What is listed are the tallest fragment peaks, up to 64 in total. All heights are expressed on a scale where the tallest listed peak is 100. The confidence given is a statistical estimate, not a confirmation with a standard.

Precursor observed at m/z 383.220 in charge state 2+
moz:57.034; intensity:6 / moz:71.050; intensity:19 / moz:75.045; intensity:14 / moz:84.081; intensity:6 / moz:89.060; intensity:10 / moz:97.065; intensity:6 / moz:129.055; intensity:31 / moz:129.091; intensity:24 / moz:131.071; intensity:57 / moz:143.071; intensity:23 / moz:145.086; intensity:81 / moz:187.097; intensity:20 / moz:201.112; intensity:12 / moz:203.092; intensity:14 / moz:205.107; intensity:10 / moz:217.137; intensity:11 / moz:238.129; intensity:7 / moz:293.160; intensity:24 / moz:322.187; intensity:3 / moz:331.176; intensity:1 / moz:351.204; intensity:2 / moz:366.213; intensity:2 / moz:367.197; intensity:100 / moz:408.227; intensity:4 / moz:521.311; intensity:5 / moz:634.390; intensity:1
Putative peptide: MLLGFGK
Confidence in the match: fairly high
Other candidates: none in contention
Chemical formula: C36H60N8O8S; Cleavages seen: 4 of 6; From protein: Rhoptry neck protein 3 (PF3D7_1252100, Q8I4R5); Location: 1212-1218; Species: Plasmodium falciparum; Order not fixed by the main ion series: F5-K7
Peak annotations:
moz:57.034; intensity:6; label:? / moz:71.050; intensity:19; label:? / moz:75.045; intensity:14; label:? / moz:84.081; intensity:6; label:immonium K-17 / moz:89.060; intensity:10; label:? / moz:97.065; intensity:6; label:? / moz:129.055; intensity:31; label:? / moz:129.091; intensity:24; label:? / moz:131.071; intensity:57; label:? / moz:143.071; intensity:23; label:? / moz:145.086; intensity:81; label:? / moz:187.097; intensity:20; label:? / moz:201.112; intensity:12; label:? / moz:203.092; intensity:14; label:? / moz:205.107; intensity:10; label:? / moz:217.137; intensity:11; label:a2 / moz:238.129; intensity:7; label:? / moz:293.160; intensity:24; label:? / moz:322.187; intensity:3; label:? / moz:331.176; intensity:1; label:? / moz:351.204; intensity:2; label:y3 / moz:366.213; intensity:2; label:? / moz:367.197; intensity:100; label:? / moz:408.227; intensity:4; label:y4 / moz:521.311; intensity:5; label:y5 / moz:634.390; intensity:1; label:y6

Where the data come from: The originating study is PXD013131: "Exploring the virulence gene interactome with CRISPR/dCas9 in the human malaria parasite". The sample analysed here came from Plasmodium falciparum 3D7. Sample conditions: strain: 3D7. Proteolytic enzyme: trypsin. Spectra were recorded on Q Exactive HF-X using HCD fragmentation.